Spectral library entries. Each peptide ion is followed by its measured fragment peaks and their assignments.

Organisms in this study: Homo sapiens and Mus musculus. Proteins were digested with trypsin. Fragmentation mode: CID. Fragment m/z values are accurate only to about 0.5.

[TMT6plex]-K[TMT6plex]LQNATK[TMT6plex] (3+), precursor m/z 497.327
230.10   10
280.16   5
294.22   7 <b1^2>
297.12   8
311.20   8
315.09   3
336.87   6
350.68   8 <b2^2>
359.25   3 <y1-NH3>
376.19   9 <y1>
400.81   8
414.78   24 <b3^2>
457.88   8
465.52   45
466.36   4
471.85   26 <b4^2>
477.14   16 <y2>
478.97   4
482.38   19
485.02   3
486.18   7
488.46   12
490.08   3
491.54   45 <prec-H2O^3>
507.11   6
507.86   3
548.24   8 <y3>
557.62   3
566.82   5
587.35   4 <b1>
630.99   13
645.36   3
657.91   10
659.28   11
662.35   13 <y4>
666.86   100
668.33   88
790.51   3 <y5>
838.33   3
903.41   3 <y6>
ID confidence: very strong